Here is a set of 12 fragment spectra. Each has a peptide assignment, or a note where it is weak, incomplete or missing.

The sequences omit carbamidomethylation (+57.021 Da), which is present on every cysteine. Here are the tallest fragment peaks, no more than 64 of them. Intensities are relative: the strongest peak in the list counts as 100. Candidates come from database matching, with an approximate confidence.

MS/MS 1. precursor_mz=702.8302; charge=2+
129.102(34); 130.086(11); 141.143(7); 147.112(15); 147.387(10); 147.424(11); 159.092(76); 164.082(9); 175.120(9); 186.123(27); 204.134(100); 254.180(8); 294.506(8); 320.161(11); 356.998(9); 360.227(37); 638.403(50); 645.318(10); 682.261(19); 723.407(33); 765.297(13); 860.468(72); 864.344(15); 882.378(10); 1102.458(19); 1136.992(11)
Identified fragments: 147.11 y1 +K | 204.13 y2 +G | 360.23 y4 +GV | 723.41 y7 +TVY | 860.47 y8 +H | 645.32 y11^2 +DWQ | 682.26 b5 | 882.38 b7 +TV | 1102.46 b9 +YG | 129.10 y1-H2O | 130.09 y1-NH3 | 186.12 y2-H2O | 765.30 b6-H2O | 320.16 internal VYG | 159.09 imm W
Proposed peptides:
1. N(+0.98)DWQHTVYGVGK (98%)
Formula: C63H89N17O20; Matched intensity: 77%; Observed mass: 1403.646 Da

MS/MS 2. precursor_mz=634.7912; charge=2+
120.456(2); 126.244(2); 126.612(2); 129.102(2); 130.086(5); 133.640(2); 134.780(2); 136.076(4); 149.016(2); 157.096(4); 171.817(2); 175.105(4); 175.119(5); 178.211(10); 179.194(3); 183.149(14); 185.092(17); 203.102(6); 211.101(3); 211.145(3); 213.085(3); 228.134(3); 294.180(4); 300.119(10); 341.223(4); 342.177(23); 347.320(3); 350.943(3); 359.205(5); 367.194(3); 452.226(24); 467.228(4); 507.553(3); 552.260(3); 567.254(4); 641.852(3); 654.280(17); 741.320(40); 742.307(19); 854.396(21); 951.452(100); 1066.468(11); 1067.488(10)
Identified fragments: 175.12 y1 +R | 452.23 y3 +NY | 567.25 y4 +N(+0.98) | 654.28 y5 +S | 741.32 y6 +S | 854.40 y7 +L | 951.45 y8 +P | 1066.47 y9 +D | 203.10 b2 +TT | 467.23 y8-H2O^2 | 185.09 b2-H2O | 300.12 b3-H2O | 175.11 a2 | 183.15 internal PL-CO | 211.15 internal PL | 213.09 internal DP | 136.08 imm Y
Proposed peptides:
1. TTDPLSSN(+0.98)NYR (98%)
Formula: C52H81N15O22; Matched intensity: 69%; Taxon: Trichoplusia ni; Observed mass: 1267.568 Da

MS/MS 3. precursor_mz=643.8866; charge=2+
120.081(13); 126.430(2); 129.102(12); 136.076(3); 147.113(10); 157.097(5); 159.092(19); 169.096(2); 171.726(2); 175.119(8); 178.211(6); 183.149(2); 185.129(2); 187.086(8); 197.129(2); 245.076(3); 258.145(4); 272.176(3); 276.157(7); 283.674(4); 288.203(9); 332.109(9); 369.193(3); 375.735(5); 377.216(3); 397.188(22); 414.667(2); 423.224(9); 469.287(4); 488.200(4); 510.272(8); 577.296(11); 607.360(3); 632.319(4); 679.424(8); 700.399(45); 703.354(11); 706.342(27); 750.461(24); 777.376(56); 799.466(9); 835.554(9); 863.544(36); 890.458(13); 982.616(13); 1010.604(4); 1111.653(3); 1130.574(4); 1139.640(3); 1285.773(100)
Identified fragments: 147.11 y1 +K | 276.16 y2 +E | 423.22 y3 +F | 469.29 b5 | 283.67 b6^2 +P | 679.42 b7 +L | 750.46 b8 +A | 375.74 b8^2 | 863.54 b9 +L | 1010.60 b10 +F | 129.10 y1-H2O | 258.15 y2-H2O | 799.47 y7-H2O | 1111.65 y11-H2O | 835.55 a9 | 982.62 a10 | 120.08 imm F
Proposed peptides:
1. RGAAIPLALFEK with an M+1 precursor (99%)
Formula: C60H100N16O15; Matched intensity: 30%; Taxon: Trichoplusia ni; Observed mass: 1285.759 Da (M+1 peak)

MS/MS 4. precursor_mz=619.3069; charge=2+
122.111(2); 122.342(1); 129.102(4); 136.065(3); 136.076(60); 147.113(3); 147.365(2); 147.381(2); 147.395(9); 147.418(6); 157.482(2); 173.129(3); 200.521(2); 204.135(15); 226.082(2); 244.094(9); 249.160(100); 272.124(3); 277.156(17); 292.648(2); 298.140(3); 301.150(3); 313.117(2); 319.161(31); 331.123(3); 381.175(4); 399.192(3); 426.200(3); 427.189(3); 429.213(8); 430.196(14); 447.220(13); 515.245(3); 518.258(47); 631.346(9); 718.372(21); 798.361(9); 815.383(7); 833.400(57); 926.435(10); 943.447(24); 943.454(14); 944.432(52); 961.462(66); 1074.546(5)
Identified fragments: 147.11 y1 +K | 204.14 y2 +G | 319.16 y3 +N(+0.98) | 447.22 y4 +Q | 518.26 y5 +A | 631.35 y6 +I | 718.37 y7 +S | 833.40 y8 +D | 961.46 y9 +Q | 1074.55 y10 +I | 277.16 b2 +YI | 129.10 y1-H2O | 301.15 y3-H2O | 429.21 y4-H2O | 430.20 y4-NH3 | 815.38 y8-H2O | 943.45 y9-H2O | 944.43 y9-NH3 | 249.16 a2 | 244.09 internal QD | 313.12 internal QDS-H2O | 331.12 internal QDS | 136.08 imm Y
Proposed peptides:
1. YIQDSIAQN(+0.98)GK (99%)
Formula: C53H84N14O20; Matched intensity: 86%; Taxon: Trichoplusia ni; Observed mass: 1236.599 Da

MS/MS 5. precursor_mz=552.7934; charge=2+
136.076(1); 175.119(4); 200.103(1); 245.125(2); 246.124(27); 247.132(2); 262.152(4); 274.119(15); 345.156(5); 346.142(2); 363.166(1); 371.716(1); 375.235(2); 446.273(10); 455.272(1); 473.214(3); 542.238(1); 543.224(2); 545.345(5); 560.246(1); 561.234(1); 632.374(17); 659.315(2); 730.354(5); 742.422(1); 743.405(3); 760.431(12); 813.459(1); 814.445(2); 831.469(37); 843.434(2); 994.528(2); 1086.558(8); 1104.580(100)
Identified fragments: nothing assigned
Proposed peptides: no confident match
Observed mass: 1103.572 Da

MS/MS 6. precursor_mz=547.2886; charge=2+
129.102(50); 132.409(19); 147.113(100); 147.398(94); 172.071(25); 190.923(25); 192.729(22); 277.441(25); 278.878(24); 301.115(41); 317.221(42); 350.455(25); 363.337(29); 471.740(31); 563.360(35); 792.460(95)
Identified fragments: 147.11 y1 +K | 317.22 y3 +AV | 563.36 y5 +FV | 792.46 y7 +TQ | 172.07 b2 +NG | 301.12 b3 +E | 129.10 y1-H2O
Proposed peptides:
1. NGETQFVAVK with an M+1 precursor (99%)
Formula: C48H77N13O16; Matched intensity: 57%; Observed mass: 1092.563 Da (M+1 peak)

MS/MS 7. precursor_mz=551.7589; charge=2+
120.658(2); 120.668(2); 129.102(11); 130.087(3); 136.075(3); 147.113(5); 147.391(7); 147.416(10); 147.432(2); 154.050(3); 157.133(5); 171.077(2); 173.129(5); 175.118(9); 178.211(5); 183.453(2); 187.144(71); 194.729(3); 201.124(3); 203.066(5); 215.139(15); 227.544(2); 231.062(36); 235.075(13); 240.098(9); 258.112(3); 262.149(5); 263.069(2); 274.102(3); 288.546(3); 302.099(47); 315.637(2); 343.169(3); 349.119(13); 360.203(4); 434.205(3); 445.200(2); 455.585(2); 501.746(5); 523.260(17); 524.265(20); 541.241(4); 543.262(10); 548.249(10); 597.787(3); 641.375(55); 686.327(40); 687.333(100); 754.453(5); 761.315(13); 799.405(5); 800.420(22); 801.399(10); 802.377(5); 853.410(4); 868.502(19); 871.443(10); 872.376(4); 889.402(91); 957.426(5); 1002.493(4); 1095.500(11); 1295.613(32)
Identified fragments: 175.12 y1 +R | 360.20 y3 +AN | 523.26 y4 +Y | 686.33 y5 +Y | 799.41 y6 +I | 231.06 b2 +DD | 302.10 b3 +A | 343.17 y3-NH3 | 853.41 y7-NH3 | 203.07 a2 | 274.10 a3 | 136.08 imm Y | 524.27 y4+i | 687.33 y5+i
Proposed peptides:
1. DDAIYYANR with an M+2 precursor (99%)
Formula: C48H69N13O17; Matched intensity: 36%; Taxon: Trichoplusia ni; Observed mass: 1101.503 Da (M+2 peak)

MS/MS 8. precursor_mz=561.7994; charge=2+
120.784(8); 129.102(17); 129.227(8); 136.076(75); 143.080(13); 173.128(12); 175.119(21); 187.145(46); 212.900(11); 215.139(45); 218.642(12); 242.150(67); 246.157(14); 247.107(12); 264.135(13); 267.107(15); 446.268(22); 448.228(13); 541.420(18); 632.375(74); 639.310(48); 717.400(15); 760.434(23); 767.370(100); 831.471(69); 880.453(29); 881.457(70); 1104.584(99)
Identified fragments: 175.12 y1 +R | 246.16 y2 +A | 639.31 y5 +TYE | 767.37 y6 +Q | 880.45 y7 +L | 143.08 b2 +AA | 242.15 b3 +V | 136.08 imm Y | 881.46 y7+i
Proposed peptides:
1. AAVLQTYEAR with an M+1 precursor (90%)
2. QYAQSVAISR (5%)
Formula: C49H80N14O16; Matched intensity: 45%; Taxon: Trichoplusia ni; Observed mass: 1121.584 Da (M+1 peak)

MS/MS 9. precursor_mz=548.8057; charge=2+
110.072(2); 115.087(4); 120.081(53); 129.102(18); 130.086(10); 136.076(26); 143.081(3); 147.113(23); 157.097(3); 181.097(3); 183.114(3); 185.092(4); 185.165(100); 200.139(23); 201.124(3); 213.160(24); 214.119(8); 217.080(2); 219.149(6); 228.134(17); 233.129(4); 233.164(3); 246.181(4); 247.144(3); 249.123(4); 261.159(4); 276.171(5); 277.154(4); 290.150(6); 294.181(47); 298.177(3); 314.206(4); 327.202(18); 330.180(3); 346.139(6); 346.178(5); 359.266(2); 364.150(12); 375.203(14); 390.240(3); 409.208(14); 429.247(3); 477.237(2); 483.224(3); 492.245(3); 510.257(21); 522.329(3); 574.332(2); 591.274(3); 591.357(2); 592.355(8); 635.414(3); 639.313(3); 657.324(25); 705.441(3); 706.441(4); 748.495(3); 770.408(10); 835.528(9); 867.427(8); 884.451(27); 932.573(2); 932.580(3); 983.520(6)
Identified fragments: 147.11 y1 +K | 294.18 y2 +F | 409.21 y3 +D | 510.26 y4 +T | 657.32 y5 +F | 770.41 y6 +L | 884.45 y7 +N | 983.52 y8 +V | 213.16 b2 +LV | 327.20 b3 +N | 129.10 y1-H2O | 130.09 y1-NH3 | 276.17 y2-H2O | 277.15 y2-NH3 | 492.25 y4-H2O | 639.31 y5-H2O | 867.43 y7-NH3 | 185.17 a2 | 200.14 internal NL-CO | 214.12 internal VN | 217.08 internal TD | 228.13 internal NL | 233.16 internal LF-CO | 249.12 internal FT | 261.16 internal LF | 346.14 internal FTD-H2O | 364.15 internal FTD | 375.20 internal NLF | 477.24 internal LFTD | 120.08 imm F
Proposed peptides:
1. LVNLFTDFK (99%)
Formula: C53H81N11O14; Matched intensity: 78%; Observed mass: 1095.597 Da

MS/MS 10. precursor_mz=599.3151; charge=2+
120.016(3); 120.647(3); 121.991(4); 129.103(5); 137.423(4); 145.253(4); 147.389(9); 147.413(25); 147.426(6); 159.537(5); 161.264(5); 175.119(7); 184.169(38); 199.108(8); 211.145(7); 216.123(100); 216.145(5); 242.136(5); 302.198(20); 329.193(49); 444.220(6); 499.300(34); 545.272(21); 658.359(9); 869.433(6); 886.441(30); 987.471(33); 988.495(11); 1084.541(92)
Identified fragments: 175.12 y1 +R | 329.19 y3 +GP | 444.22 y4 +N(+0.98) | 545.27 y5 +T | 658.36 y6 +L | 886.44 y8 +NN | 987.47 y9 +T | 1084.54 y10 +P | 211.15 b2 +IP | 869.43 b8 | 199.11 internal PT
Proposed peptides:
1. IPTNNLTN(+0.98)GPR (99%)
Formula: C50H84N16O18; Matched intensity: 48%; Taxon: Trichoplusia ni; Observed mass: 1196.616 Da

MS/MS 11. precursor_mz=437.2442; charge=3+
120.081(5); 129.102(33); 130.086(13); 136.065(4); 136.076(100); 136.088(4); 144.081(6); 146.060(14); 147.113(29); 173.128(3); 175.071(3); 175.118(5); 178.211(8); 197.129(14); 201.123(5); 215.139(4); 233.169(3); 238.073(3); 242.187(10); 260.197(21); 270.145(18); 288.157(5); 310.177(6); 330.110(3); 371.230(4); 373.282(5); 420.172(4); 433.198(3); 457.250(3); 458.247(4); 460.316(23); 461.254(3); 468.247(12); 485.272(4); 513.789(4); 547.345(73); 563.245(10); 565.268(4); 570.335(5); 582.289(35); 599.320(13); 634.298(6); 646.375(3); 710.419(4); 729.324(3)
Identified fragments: 147.11 y1 +K | 260.20 y2 +L | 373.28 y3 +L | 460.32 y4 +S | 547.35 y5 +S | 710.42 y6 +Y | 242.19 b2 +KL | 371.23 b3 +E | 485.27 b4 +N | 599.32 b5 +N | 129.10 y1-H2O | 130.09 y1-NH3 | 468.25 b4-NH3 | 582.29 b5-NH3 | 173.13 internal SL-CO | 175.07 internal SS | 201.12 internal SL | 270.15 internal SSL-H2O | 288.16 internal SSL | 136.08 imm Y
Proposed peptides:
1. KLENNYSSLLK with an M+1 precursor (99%)
Formula: C58H97N15O19; Matched intensity: 76%; Taxon: Trichoplusia ni; Observed mass: 1308.711 Da (M+1 peak)

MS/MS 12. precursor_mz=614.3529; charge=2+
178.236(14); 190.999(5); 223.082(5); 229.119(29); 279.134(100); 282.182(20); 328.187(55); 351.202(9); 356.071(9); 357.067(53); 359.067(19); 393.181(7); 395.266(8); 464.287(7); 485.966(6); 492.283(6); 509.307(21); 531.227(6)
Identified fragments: 279.13 y2 +PY | 393.18 y3 +N | 229.12 b2 +LD | 328.19 b3 +V | 282.18 internal PIA | 395.27 internal LPIA | 509.31 internal PIALN
Proposed peptides:
1. LDVLPIALNPY (70%)
Observed mass: 1226.691 Da

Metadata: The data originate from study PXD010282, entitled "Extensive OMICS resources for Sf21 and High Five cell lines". The study's record names Spodoptera frugiperda and Trichoplusia ni. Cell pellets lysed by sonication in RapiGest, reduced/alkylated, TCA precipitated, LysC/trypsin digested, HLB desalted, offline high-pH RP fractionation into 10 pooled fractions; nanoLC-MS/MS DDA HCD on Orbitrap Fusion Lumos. The proteins had been digested by trypsin. The peak lists were processed by MaxQuant, which moves fragments of known charge to their 1+ m/z.